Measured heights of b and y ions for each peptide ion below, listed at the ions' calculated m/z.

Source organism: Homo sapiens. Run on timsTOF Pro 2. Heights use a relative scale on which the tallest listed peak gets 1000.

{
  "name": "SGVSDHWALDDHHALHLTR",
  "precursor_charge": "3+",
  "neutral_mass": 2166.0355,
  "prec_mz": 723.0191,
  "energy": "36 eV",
  "peaks": [[331.161, 105, "b4"], [389.251, 489, "y3"], [424.248, 511, "y7^2+"], [446.188, 1000, "b5"], [492.778, 778, "y8^2+"], [526.310, 361, "y4"], [550.291, 714, "y9^2+"], [583.247, 834, "b6"], [607.805, 462, "y10^2+"], [639.394, 417, "y5"], [660.784, 921, "b12^2+"], [664.347, 447, "y11^2+"], [699.865, 417, "y12^2+"], [710.431, 357, "y6"], [729.313, 628, "b13^2+"], [764.832, 624, "b14^2+"], [769.326, 444, "b7"], [792.905, 620, "y13^2+"], [840.363, 150, "b8"], [847.490, 173, "y7"], [953.448, 293, "b9"], [962.464, 522, "y16^2+"], [996.969, 286, "b18^2+"], [1040.509, 726, "y18^2+"], [1068.474, 331, "b10"], [1183.501, 211, "b11"], [1320.560, 184, "b12"], [1327.687, 297, "y11"]]
}

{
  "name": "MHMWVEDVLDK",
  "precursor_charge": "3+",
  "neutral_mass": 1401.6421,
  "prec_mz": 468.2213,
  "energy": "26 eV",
  "peaks": [[465.186, 1000, "b7^2+"], [474.292, 567, "y4"], [589.319, 646, "y5"], [685.295, 405, "b5"], [718.362, 500, "y6"], [929.364, 478, "b7"]]
}

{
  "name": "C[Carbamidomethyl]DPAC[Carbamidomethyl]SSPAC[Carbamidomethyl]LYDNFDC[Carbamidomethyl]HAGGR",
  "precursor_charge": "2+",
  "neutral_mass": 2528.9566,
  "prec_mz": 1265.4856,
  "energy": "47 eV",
  "peaks": [[373.118, 1000, "b3"], [444.155, 720, "b4"], [657.289, 391, "y6"], [772.315, 53, "y7"], [778.249, 271, "b7"]]
}

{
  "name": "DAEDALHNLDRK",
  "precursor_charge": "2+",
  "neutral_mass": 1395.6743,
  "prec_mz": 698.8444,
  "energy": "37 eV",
  "peaks": [[303.214, 563, "y2"], [418.241, 530, "y3"], [431.141, 238, "b4"], [502.178, 1000, "b5"], [531.325, 928, "y4"], [615.262, 55, "b6"], [645.368, 707, "y5"], [752.321, 398, "b7"], [782.427, 873, "y6"], [895.511, 392, "y7"], [966.548, 630, "y8"], [1094.475, 724, "b10"]]
}

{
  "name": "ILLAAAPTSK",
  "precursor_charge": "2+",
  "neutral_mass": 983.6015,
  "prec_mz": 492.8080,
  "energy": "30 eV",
  "peaks": [[234.145, 397, "y2"], [335.193, 420, "y3"], [432.245, 767, "y4"], [503.282, 510, "y5"], [574.320, 731, "y6"], [645.357, 911, "y7"], [758.441, 903, "y8"], [871.525, 1000, "y9"]]
}

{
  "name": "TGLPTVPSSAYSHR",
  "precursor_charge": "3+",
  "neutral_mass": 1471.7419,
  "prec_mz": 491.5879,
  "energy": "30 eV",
  "peaks": [[312.178, 571, "y2"], [399.210, 642, "y3"], [452.717, 825, "y8^2+"], [502.251, 883, "y9^2+"], [562.273, 958, "y4"], [569.329, 571, "b6"], [601.302, 621, "y11^2+"], [633.310, 42, "y5"], [720.342, 663, "y6"], [807.374, 804, "y7"], [840.446, 433, "b9"], [904.427, 1000, "y8"], [1003.496, 296, "y9"]]
}

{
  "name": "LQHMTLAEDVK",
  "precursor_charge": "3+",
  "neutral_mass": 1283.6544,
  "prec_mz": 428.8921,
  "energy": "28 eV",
  "peaks": [[246.181, 633, "y2"], [306.152, 734, "b5^2+"], [361.208, 757, "y3"], [379.209, 1000, "b3"], [490.251, 730, "y4"], [510.249, 469, "b4"], [561.288, 544, "y5"], [611.297, 425, "b5"], [674.372, 779, "y6"], [724.381, 199, "b6"], [1039.488, 593, "b9"]]
}

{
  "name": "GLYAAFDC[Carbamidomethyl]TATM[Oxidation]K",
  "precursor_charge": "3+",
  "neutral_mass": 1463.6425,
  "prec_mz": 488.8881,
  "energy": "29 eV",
  "peaks": [[284.144, 550, "y5^2+"], [294.148, 328, "y2"], [334.176, 83, "b3"], [395.196, 514, "y3"], [405.213, 431, "b4"], [466.233, 325, "y4"], [476.250, 686, "b5"], [495.207, 325, "y8^2+"], [567.281, 1000, "y5"], [623.319, 292, "b6"], [727.311, 281, "y6"], [738.346, 281, "b7"], [842.338, 605, "y7"], [989.407, 219, "y8"], [1060.444, 250, "y9"], [1131.481, 222, "y10"]]
}